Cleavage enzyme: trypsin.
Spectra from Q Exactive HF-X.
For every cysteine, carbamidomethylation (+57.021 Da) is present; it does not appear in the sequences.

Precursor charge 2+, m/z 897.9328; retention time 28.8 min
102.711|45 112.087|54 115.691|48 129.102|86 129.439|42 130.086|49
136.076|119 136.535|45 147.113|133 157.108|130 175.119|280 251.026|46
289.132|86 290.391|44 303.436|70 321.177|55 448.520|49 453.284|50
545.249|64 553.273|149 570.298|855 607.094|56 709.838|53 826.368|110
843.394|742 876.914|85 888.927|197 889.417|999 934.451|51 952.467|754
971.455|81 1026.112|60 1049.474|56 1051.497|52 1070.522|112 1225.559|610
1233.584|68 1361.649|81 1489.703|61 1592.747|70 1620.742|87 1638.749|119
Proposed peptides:
- RGLQDSADQVYQGAMR [99%]
Chemical formula: C73H119N25O26S; Bonds covered: 10 of 15; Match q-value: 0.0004; Residues whose order the peaks leave open: G2-D5, S6-D8
Matched peaks:
102.711|45(?) 112.087|54(imm R-17) 115.691|48(?) 129.102|86(?) 129.439|42(?) 130.086|49(?)
136.076|119(imm Y) 136.535|45(?) 147.113|133(?) 157.108|130(y1-18) 175.119|280(y1) 251.026|46(?)
289.132|86(y2-17) 290.391|44(?) 303.436|70(?) 321.177|55(?) 448.520|49(?) 453.284|50(?)
545.249|64(y5-17) 553.273|149(b5-17) 570.298|855(b5) 607.094|56(?) 709.838|53(b13^2+) 826.368|110(b8-17)
843.394|742(b8) 876.914|85(?) 888.927|197(parent-18^2+) 889.417|999(parent-17^2+) 934.451|51(?) 952.467|754(y8)
971.455|81(b9) 1026.112|60(?) 1049.474|56(y9-18) 1051.497|52(?) 1070.522|112(b10) 1225.559|610(y11)
1233.584|68(b11) 1361.649|81(b12) 1489.703|61(b14) 1592.747|70(a15) 1620.742|87(b15) 1638.749|119(y15)